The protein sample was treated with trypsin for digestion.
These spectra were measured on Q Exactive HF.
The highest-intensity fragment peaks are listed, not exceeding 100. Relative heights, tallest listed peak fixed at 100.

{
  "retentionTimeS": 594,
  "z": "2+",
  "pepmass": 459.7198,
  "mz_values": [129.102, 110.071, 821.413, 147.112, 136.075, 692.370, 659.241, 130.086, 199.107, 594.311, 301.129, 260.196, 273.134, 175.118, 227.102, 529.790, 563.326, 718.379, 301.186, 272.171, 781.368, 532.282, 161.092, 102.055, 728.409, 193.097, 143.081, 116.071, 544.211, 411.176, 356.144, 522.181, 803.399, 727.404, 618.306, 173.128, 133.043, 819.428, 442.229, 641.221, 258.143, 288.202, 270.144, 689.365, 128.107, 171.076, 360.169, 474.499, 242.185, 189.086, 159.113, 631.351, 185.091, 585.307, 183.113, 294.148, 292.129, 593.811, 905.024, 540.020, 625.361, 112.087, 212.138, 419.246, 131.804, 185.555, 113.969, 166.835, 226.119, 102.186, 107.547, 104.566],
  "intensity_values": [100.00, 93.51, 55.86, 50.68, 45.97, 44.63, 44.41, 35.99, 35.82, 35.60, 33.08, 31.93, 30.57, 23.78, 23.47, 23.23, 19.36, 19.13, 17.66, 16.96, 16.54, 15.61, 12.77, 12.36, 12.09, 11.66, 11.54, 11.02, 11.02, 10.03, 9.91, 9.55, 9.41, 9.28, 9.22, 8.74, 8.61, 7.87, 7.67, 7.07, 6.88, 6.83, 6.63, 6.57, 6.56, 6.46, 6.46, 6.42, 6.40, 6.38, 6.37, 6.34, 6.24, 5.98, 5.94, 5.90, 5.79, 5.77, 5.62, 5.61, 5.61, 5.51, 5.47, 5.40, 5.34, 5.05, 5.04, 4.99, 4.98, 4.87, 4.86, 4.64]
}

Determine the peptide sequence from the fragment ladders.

The 2+ precursor ion, m/z 459.7198, has neutral mass 917.425 Da.

Start at 19.018 (water plus a proton) and follow the y series from the C-terminus:
y1 147.112: +128.094 = K
y2 260.196: +113.084 = L/I
y 618.306: +358.110 = an open gap
y 781.368: +163.062 = Y
MH+ - last y ion: 137.06 = H

Stepping through the b ions from the N-terminus, beginning from a proton (1.007):
b2 301.129: +300.122 = a mass that would fit H + Y, or N + W
b4 544.211: +243.082 = a mass that would fit D + Q, or E + N, or G + W
b5 659.241: +115.030 = D
Interval from the last b ion to the full peptide (MH+ less H2O): 241.18 = a mass that would fit K + L/I

Putting the steps together: HY{243.082}DLK. This is not a full sequence. I and L are not distinguished.

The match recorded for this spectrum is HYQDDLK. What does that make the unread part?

- QD: calculated 243.086, observed 243.082
The whole peptide comes to 917.424 Da, against 917.425 measured.

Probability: 0.95
Peak annotations:
  110.071 imm. H
  129.102 y1-H2O
  130.086 y1-NH3
  136.075 imm. Y
  147.112 y1
  242.185 y2-H2O
  260.196 y2
  273.134 a2
  301.129 b2
  411.176 b3-H2O
  522.181 internal YQDD
  544.211 b4
  618.306 y5
  659.241 b5
  781.368 y6